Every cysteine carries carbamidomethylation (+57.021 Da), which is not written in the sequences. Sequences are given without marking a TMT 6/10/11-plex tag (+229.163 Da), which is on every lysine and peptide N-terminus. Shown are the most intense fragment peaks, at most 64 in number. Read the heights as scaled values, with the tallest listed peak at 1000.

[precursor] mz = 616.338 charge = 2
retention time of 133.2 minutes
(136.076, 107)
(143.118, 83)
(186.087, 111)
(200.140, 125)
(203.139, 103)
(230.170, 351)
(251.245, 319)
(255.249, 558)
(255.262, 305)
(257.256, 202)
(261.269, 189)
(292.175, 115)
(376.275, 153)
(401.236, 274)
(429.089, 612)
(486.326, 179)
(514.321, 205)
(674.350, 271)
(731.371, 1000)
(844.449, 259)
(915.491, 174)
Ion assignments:
203.139: y2 +LA
401.236: b2 +GN
514.321: b3 +L
674.350: b4 +C
731.371: b5 +G
844.449: b6 +I
915.491: b7 +A
486.326: a3
186.087: internal AN
230.170: whole tag
Peptide call: GNLCGIANLA
ID confidence: 99%
Alternative assignments: none
Monoisotopic mass: 1230.6593 Da
Share of listed intensity explained: 51%
Cleavages seen: 7 of 9
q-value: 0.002
Protein: Cathepsin K (A0A3Q2DBK8)
Precursor neutral mass: 1230.661 Da
Peptide ends: one end was not made by the enzyme

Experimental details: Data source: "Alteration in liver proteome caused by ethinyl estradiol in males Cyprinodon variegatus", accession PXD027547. Species of origin: Cyprinodon variegatus. Conditions of this sample: run type: fraction series; material: liver; sex: male; TMT mix: 5 ethinyl estradiol 100 ng/L pools and 5 solvent control (DMSO) pools; time: 7 days exposure. Protease used: trypsin. Tandem mass spectra were obtained on LTQ Orbitrap Elite.